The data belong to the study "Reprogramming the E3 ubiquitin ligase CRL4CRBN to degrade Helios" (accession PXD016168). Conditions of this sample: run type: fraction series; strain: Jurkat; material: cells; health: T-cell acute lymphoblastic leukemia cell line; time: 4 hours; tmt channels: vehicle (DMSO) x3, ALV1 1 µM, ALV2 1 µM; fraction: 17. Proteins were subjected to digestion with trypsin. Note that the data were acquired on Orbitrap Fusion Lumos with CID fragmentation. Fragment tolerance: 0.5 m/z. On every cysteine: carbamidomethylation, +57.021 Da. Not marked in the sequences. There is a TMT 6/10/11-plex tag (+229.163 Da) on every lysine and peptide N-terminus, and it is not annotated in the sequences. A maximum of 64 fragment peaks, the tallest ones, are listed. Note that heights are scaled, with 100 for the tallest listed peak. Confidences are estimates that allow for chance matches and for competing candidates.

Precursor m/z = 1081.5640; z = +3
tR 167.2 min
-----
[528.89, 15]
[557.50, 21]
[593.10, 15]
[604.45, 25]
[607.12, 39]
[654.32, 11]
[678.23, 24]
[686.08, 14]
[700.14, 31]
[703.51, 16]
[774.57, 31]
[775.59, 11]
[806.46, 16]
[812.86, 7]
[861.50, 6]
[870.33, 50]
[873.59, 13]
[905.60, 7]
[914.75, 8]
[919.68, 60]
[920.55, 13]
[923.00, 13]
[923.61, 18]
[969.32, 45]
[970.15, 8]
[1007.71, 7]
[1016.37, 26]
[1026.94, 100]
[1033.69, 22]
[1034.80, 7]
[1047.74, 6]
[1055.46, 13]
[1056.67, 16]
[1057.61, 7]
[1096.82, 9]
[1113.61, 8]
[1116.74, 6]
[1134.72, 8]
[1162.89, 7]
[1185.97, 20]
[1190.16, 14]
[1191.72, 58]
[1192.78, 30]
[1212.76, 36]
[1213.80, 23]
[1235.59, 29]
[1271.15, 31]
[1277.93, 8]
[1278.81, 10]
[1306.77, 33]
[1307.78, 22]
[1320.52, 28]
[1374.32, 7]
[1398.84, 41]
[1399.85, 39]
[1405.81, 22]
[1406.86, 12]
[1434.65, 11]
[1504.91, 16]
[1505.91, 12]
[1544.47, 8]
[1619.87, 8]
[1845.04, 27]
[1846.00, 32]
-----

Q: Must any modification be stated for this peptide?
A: Negative.

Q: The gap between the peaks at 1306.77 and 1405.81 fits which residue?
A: With a residue mass of 99.07, valine (V) matches the gap of 99.04.

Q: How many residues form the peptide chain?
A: Length: 25 residues.

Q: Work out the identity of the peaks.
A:
m/z 1026.94: b16++
m/z 919.68: b14++ or b6
m/z 1191.72: y9
m/z 870.33: b13++
m/z 969.32: b15++
m/z 1398.84: b10
m/z 1399.85: b10 isotope
m/z 607.12: b9++
m/z 1212.76: b9
m/z 1306.77: y10
m/z 1846.00: y15 isotope
m/z 774.57: y5
m/z 700.14: b10++
m/z 1192.78: y9 isotope
m/z 1235.59: b20++
m/z 1320.52: b22++
m/z 1845.04: y15
m/z 1016.37: y16++
m/z 604.45: y3
m/z 1213.80: b9 isotope
m/z 1033.69: y7
m/z 1307.78: y10 isotope
m/z 1405.81: y11
m/z 557.50: b8++
m/z 1185.97: b19++
m/z 703.51: y4
m/z 1504.91: y12
m/z 806.46: b5
m/z 1056.67: b7
m/z 528.89: b7++
m/z 1055.46: b17++
m/z 873.59: y6
m/z 1406.86: y11 isotope
m/z 1505.91: y12 isotope
m/z 775.59: y5 isotope
m/z 1434.65: b24++
m/z 1096.82: b18-H2O++
m/z 1619.87: y13
m/z 1113.61: b8
m/z 1134.72: y8
m/z 1034.80: y7 isotope
m/z 1057.61: b7 isotope
m/z 1374.32: y23-H2O++
m/z 1162.89: y19++
m/z 1116.74: y8-H2O

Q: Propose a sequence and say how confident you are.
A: FTAEQLHGVWPQDVVDGTCVAVNNK 0.99

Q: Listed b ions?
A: b5, b7, b8, b9, b10, b13, b15, b16, b17, b19, b20, b22 and b24.